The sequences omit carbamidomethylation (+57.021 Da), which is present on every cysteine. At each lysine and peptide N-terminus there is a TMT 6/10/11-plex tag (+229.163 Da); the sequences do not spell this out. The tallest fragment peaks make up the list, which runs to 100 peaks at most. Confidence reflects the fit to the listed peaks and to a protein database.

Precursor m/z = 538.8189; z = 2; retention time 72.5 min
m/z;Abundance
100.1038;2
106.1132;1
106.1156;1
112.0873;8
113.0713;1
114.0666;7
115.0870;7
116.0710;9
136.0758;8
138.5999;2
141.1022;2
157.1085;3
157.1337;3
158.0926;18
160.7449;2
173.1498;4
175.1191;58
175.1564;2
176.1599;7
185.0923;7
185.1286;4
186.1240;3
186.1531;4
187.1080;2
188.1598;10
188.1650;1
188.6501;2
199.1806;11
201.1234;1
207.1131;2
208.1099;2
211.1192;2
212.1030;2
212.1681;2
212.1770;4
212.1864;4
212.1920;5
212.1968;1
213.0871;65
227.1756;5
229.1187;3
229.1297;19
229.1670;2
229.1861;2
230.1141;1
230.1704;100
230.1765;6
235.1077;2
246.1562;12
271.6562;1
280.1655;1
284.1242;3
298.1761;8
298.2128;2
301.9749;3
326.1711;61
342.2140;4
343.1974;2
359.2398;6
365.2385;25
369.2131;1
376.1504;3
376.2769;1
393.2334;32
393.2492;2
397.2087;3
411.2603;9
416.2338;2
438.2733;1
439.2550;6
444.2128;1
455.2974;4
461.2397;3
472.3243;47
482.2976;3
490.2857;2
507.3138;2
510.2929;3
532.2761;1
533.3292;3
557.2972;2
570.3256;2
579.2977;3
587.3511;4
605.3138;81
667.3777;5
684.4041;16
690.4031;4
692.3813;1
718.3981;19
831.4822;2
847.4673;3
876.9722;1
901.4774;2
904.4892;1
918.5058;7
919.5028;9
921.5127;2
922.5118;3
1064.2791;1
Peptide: YPDLIAR, 99%
Modified residues: only the fixed ones
Monoisotopic mass: 1075.6229 Da
Explained intensity: 77%
Protein: DNA ligase 1 (DNAlig1, Q9W1H4)
Identified fragments:
| m/z | ion |
|---|---|
| 175.1191 | y1 |
| 246.1562 | y2 |
| 359.2398 | y3 |
| 472.3243 | y4 |
| 587.3511 | y5 |
| 684.4041 | y6 |
| 393.2334 | b1 |
| 490.2857 | b2 |
| 605.3138 | b3 |
| 718.3981 | b4 |
| 831.4822 | b5 |
| 157.1085 | y1-H2O |
| 158.0926 | y1-NH3 |
| 229.1297 | y2-NH3 |
| 342.2140 | y3-NH3 |
| 455.2974 | y4-NH3 |
| 570.3256 | y5-NH3 |
| 667.3777 | y6-NH3 |
| 365.2385 | a1 |
| 690.4031 | a4 |
| 157.1337 | internal IA-CO |
| 185.0923 | internal PD-CO |
| 185.1286 | internal IA |
| 199.1806 | internal LI-CO |
| 201.1234 | internal DL-CO |
| 213.0871 | internal PD |
| 227.1756 | internal LI |
| 229.1187 | internal DL |
| 298.2128 | internal LIA |
| 326.1711 | internal PDL |
| 439.2550 | internal PDLI |
| 510.2929 | internal PDLIA |
| 112.0873 | Imm-R-NH3 |
| 136.0758 | Imm-Y |
| 230.1704 | whole tag |

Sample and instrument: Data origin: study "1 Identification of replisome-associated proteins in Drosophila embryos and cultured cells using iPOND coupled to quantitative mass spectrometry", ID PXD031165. The material is from Drosophila melanogaster. Conditions of this sample: material: whole embryos; time: 3-5 h after egg laying (post-MZT); extract: iPOND streptavidin pull-down of EdU-labelled nascent chromatin; multiplexed conditions: EdU pulse and thymidine chase replicates. The digesting enzyme was trypsin. MS2 fragmentation method: HCD.